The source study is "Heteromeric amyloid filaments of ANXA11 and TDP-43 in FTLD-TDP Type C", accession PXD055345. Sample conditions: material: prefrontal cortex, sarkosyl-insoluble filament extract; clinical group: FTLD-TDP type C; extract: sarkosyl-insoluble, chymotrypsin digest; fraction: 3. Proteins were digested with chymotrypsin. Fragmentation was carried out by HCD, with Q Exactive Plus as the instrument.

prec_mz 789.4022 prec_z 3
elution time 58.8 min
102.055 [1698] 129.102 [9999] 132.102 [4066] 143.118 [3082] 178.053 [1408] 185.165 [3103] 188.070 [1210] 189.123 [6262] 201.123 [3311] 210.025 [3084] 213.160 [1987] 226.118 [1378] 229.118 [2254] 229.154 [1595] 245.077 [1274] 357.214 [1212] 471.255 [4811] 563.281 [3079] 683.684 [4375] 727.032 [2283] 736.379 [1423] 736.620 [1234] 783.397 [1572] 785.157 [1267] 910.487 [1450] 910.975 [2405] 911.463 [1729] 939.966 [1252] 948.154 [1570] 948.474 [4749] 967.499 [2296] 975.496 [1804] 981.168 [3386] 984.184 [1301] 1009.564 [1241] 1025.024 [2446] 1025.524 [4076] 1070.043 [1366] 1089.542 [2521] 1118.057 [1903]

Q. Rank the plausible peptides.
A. VEKNPQSILKPHSPTYNDEGL
Certainty: high, 99%
Could also be: none

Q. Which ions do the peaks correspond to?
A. 132.10 y1 | 189.12 y2 | 948.47 y17++ | 229.12 b2 | 357.21 b3 | 471.26 b4 | 783.40 b7 | 1009.56 b9 | 910.49 b16++ | 967.50 b17++ | 1025.02 b18++ | 1089.54 b19++ | 1118.06 b20++ | 939.97 y17-NH3++ | 201.12 a2 | 226.12 int. PQ | 245.08 int. DE | 102.06 imm. E | 1025.52 b18++ 13C

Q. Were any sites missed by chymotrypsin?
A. missed=2; after L9 and Y16.

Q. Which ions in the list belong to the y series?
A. y1, y2 and y17.

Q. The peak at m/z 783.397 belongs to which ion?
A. m/z 783.397 is b7: the first 7 residues (VEKNPQS), charge 1+.

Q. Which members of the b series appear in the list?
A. b2, b3, b4, b7, b9, b16, b17, b18, b19 and b20.